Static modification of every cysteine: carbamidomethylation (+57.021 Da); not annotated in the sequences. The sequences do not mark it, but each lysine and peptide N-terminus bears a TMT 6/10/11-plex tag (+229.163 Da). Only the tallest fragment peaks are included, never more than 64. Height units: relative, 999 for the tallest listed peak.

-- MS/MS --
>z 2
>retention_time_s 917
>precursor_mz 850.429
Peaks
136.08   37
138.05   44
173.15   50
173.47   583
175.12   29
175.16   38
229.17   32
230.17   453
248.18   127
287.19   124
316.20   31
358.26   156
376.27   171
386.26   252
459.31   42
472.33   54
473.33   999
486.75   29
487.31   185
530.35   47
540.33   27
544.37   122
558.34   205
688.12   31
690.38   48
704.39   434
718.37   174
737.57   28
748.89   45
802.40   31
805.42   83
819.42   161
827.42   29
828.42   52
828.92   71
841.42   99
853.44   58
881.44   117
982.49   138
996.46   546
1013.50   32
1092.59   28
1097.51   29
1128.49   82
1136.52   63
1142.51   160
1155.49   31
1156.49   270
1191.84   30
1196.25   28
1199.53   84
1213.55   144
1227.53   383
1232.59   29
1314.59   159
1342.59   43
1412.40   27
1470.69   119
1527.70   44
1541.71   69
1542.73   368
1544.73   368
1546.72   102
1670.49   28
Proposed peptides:
- GVTACYDCAPK 99%
Chemical formula: C67[13C]8H120N16[15N]2O22S2
Theoretical neutral mass: 1698.8475 Da
Bond coverage: 10 of 10
Protein: Ubiquitin-activating enzyme-like protein (CTHT_0001750, G0RZ54)
Neutral mass: 1698.843 Da
Peaks accounted for: 376.27 [y1]; 473.33 [y2]; 544.37 [y3]; 704.39 [y4]; 819.42 [y5]; 982.49 [y6]; 1142.51 [y7]; 1213.55 [y8]; 1314.59 [y9]; 287.19 [b1]; 386.26 [b2]; 487.31 [b3]; 558.34 [b4]; 718.37 [b5]; 881.44 [b6]; 996.46 [b7]; 1156.49 [b8]; 1227.53 [b9]; 802.40 [y5-NH3]; 540.33 [b4-H2O]; 358.26 [a2]; 459.31 [a3]; 530.35 [a4]; 690.38 [a5]; 853.44 [a6]; 841.42 [p-H2O++]; 136.08 [imm(Y)]; 230.17 [cleaved tag]

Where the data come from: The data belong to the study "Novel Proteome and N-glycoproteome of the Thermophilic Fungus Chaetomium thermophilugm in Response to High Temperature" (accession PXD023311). Derived from Thermochaetoides thermophila. Recorded for this sample: strain: CGMCC 3.17990; material: mycelium; medium: CCM medium; time: 3 days growth; temperature: 30, 50 and 55 °C mixed in one TMT set; fraction: 1. Proteolysis: trypsin. Fragmentation was carried out by HCD, with Q Exactive Plus as the instrument.